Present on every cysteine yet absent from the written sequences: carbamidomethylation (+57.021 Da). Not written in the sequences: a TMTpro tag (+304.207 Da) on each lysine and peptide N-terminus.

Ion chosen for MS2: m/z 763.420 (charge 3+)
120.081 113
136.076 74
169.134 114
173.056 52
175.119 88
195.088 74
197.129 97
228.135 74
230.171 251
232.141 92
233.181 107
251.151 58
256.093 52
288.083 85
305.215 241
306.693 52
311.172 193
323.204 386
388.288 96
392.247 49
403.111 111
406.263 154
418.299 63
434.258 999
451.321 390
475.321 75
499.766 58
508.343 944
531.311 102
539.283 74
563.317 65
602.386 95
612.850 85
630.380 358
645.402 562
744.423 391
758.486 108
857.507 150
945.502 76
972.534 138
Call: EPVNLDGDDASLIHGK
Est. probability: 0.99
Could also be: n/a
Mods: only the fixed ones | Explained intensity: 81% | Bond coverage: 10 of 15 | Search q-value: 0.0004 | Source protein: Sodium-dependent neutral amino acid transporter B(0)AT2 (Slc6a15, Q08469) | Observed mass: 2287.238 Da | Order not fixed by the main ion series: G7-L12
Ions assigned: 451.321 (y1) | 508.343 (y2) | 645.402 (y3) | 323.204 (y3++) | 758.486 (y4) | 434.258 (b1) | 531.311 (b2) | 630.380 (b3) | 744.423 (b4) | 857.507 (b5) | 972.534 (b6) | 406.263 (a1) | 602.386 (a3) | 169.134 (internal PV-CO) | 173.056 (internal DG) | 195.088 (internal HG) | 197.129 (internal PV) | 228.135 (internal NL) | 251.151 (internal IH) | 288.083 (internal DGD) | 311.172 (internal PVN) | 403.111 (internal DGDD) | 539.283 (internal PVNLD) | 305.215 (cleaved tag)

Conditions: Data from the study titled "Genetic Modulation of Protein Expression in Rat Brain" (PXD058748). Material from Rattus norvegicus was analysed. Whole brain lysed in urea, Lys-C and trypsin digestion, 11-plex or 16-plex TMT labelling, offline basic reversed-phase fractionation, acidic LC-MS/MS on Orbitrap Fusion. Recorded for this sample: material: whole brain. Proteins were subjected to digestion with trypsin. Mass spectrometer: Orbitrap Fusion. Fragmentation method: HCD.